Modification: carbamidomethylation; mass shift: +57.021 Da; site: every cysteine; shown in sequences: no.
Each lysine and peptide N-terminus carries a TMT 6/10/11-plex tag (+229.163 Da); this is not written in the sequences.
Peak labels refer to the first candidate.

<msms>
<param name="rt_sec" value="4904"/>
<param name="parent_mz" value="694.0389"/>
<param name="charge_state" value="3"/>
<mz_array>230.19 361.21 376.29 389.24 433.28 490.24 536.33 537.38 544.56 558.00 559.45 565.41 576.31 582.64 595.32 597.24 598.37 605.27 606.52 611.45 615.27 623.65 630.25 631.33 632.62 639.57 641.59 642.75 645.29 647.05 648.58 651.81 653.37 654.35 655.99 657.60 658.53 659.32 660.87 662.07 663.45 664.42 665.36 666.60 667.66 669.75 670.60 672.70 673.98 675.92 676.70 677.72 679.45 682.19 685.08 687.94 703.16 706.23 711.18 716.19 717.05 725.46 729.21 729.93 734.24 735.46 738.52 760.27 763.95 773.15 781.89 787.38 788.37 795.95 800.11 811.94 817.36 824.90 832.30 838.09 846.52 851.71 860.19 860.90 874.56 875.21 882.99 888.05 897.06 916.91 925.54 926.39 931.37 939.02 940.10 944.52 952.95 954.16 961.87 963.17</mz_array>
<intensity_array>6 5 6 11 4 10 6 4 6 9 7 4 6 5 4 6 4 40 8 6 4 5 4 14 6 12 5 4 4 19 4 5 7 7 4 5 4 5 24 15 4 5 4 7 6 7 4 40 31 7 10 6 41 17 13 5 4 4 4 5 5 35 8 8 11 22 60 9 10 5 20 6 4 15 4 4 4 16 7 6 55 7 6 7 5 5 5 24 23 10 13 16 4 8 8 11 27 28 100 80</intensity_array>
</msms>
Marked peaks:
* 389.24 = y3 +TLR
* 631.33 = y5 +LE
* 760.27 = y6 +E
* 673.98 = y9(2+) +TQK
* 738.52 = y10(2+) +E
* 795.95 = y11(2+) +D
* 361.21 = b1 +M
* 490.24 = b2 +E
* 605.27 = b3 +D
* 734.24 = b4 +E
* 963.17 = b6 +TQ
* 660.87 = b7(2+) +K
* 725.46 = b8(2+) +E
* 781.89 = b9(2+) +L
* 846.52 = b10(2+) +E
* 897.06 = b11(2+) +T
* 888.05 = b11-H2O(2+)
* 944.52 = b12-H2O(2+)
Ranked matches:
#1 MEDETQKELETLR, probability 0.99
Modified residues: only the fixed ones
Molecular formula: C82[13C]8H152N20[15N]2O31S
Cleavages seen: 10 of 12
Taxon: Homo sapiens
Stretches of unproven order: T5-Q6, L12-R13

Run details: The sample was sourced from Homo sapiens. Conditions of this sample: run type: fraction series; material: hiPSC-derived pancreatic endocrine cells and adult pancreatic islets (mixed in TMT pool); extract: basic pH reversed-phase peptide fraction. Digestion enzyme: trypsin. Acquisition: CID on Orbitrap Fusion. Fragments were measured at unit resolution, so match them within 0.5 m/z.